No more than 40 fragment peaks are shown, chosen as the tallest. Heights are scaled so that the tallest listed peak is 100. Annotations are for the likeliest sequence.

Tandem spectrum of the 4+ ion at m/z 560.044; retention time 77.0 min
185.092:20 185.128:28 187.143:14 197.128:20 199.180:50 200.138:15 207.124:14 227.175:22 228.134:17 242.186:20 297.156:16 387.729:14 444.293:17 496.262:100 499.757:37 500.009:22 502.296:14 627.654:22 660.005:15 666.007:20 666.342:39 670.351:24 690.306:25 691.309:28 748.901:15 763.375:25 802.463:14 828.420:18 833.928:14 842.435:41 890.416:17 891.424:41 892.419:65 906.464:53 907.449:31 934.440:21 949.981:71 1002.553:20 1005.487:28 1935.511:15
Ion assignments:
387.73  y6++
499.76  y19++++
500.01  y19++++ iso1
666.01  y19+++
666.34  y19+++ iso1
670.35  y11++
833.93  y15-NH3++
842.44  y15++
906.46  y17++
949.98  y18++
1002.55  y8+
Leading candidate: AAVPSGASTGVHEAVELRDKDK
Match confidence: 90%
Modifications: none
Chemical formula: C94H157N29O34
Explained intensity: 32%
Cleavages seen: 7 of 21
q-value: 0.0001
Source protein: Enolase 2 (eno2, Q8KG25)
Residues: 34-55
Precursor neutral mass: 2236.147 Da

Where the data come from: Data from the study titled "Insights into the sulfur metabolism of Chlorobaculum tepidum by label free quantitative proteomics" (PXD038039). The sample was prepared from Chlorobaculum tepidum TLS. Sample details: material: whole cell lysate; time: 20 hours post incubation. Digestion enzyme: trypsin. Spectra were acquired by HCD fragmentation.